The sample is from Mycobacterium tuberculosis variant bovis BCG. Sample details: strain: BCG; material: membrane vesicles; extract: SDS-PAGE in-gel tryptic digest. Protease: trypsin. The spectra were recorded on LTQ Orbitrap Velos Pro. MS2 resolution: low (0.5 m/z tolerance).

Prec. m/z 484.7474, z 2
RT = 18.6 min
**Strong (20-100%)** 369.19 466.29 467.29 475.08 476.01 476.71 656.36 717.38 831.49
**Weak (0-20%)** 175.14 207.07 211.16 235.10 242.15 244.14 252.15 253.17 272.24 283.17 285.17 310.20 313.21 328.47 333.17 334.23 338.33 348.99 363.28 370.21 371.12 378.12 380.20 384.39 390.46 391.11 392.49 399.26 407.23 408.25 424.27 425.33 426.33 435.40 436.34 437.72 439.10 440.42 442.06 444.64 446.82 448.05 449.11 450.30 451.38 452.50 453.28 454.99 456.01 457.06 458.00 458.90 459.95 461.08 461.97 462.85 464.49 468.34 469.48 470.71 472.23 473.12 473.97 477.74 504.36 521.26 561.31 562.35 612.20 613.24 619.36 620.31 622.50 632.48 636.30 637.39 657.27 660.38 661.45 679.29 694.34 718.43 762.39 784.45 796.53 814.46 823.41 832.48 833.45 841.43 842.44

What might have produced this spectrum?
HNGVLDSAR
Certainty: confident

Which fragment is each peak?
175.14 y_1, 333.17 y_3, 561.31 y_5, 660.38 y_6, 717.38 y_7, 831.49 y_8, 252.15 b_2, 408.25 b_4, 521.26 b_5, 636.30 b_6, 814.46 y_8-NH3, 235.10 b_2-NH3, 476.01 prec-H2O²⁺, 476.71 prec-NH3²⁺, 562.35 y_5 isotope, 637.39 b_6 isotope, 661.45 y_6 isotope, 718.43 y_7 isotope, 832.48 y_8 isotope

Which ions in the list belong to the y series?
y1, y3, y5, y6, y7 and y8.

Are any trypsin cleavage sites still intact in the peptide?
Count: 0.

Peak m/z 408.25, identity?
m/z 408.25 is b_4: the first 4 residues (HNGV), charge 1+.